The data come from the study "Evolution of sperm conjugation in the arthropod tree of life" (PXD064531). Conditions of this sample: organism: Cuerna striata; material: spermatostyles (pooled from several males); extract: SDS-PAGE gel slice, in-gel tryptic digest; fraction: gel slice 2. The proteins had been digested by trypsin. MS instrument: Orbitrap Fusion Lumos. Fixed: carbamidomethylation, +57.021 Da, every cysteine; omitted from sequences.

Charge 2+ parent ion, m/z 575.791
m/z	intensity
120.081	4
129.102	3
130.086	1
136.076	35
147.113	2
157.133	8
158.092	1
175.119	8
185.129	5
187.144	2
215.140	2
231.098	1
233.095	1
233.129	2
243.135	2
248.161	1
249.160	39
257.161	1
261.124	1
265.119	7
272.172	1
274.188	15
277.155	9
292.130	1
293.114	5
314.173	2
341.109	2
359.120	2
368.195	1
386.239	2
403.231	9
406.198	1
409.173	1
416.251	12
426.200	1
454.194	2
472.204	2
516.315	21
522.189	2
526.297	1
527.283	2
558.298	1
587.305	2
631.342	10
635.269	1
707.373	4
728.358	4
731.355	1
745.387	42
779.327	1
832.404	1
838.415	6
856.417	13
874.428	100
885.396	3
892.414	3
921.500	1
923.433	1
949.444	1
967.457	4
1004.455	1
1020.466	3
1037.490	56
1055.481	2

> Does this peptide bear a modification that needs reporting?
Modifications to report: none.

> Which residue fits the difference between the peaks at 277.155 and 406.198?
The gap is 129.043, which matches glutamate (E), residue mass 129.043.

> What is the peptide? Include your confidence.
IYENDIEVR
Match probability: 99%

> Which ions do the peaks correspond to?
175.119 y1 | 274.188 y2 | 403.231 y3 | 516.315 y4 | 631.342 y5 | 745.387 y6 | 874.428 y7 | 1037.490 y8 | 277.155 b2 | 406.198 b3 | 635.269 b5 | 158.092 y1-NH3 | 257.161 y2-NH3 | 728.358 y6-NH3 | 856.417 y7-H2O | 1020.466 y8-NH3 | 249.160 a2 | 215.140 int(IE-CO) | 243.135 int(IE) | 265.119 int(YE-CO) | 293.114 int(YE) | 341.109 int(END-H2O) | 359.120 int(END) | 472.204 int(ENDI) | 136.076 imm(Y)

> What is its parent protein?
Coiled-coil domain-containing protein 40 (g.30339, A0A1B6F188, Cuerna arida), residues 87 to 95; the same sequence is also encoded elsewhere (other genes: 1).

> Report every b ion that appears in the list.
b2, b3 and b5.